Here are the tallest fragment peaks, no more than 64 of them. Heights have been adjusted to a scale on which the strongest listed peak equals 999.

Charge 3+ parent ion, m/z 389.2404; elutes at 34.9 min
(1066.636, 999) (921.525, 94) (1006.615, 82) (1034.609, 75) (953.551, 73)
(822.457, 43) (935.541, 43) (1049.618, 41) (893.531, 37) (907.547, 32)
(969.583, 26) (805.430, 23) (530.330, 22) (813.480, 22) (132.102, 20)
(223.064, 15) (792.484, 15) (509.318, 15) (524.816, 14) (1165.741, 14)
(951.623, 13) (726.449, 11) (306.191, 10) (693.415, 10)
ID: VPRSPVRELL
Confidence in the match: confident
Modified residues: none
Chemical formula: C52H92N16O14
Precursor error: +1.3 ppm
Share of listed intensity explained: 84%
Bonds covered: 8 of 9
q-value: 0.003
Protein match: Endoribonuclease Dicer (DICER1, Q9UPY3)
Taxon: Homo sapiens
Observed mass: 1164.699 Da
Order not fixed by the main ion series: P5-V6
Assignments: 1066.636: y9; 921.525: b8; 1006.615: a9; 1034.609: b9; 1049.618: y9-NH3; 893.531: a8; 969.583: y8; 530.330: y4; 813.480: y7; 132.102: y1; 792.484: b7; 524.816: y9-H2O²⁺; 726.449: y6; 693.415: internal PRSPVR

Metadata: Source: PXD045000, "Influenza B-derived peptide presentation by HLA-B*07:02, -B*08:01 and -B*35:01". The sample material stems from Homo sapiens. Cryomilled cell lysis, HLA-I immunoaffinity purification with W6/32, acid elution, RP-HPLC fractionation pooled into 9 pools, iRT peptides spiked; DDA LC-MS/MS on Q Exactive Plus. Experimental condition: strain: C1R.B*07:02; material: B-lymphoblastoid cells; genotype: transfected with HLA-B*07:02; treatment: uninfected; extract: HLA class I peptides immunopurified with W6/32 antibody; fraction: pool 9. Note that the peptides were measured with no protease digestion.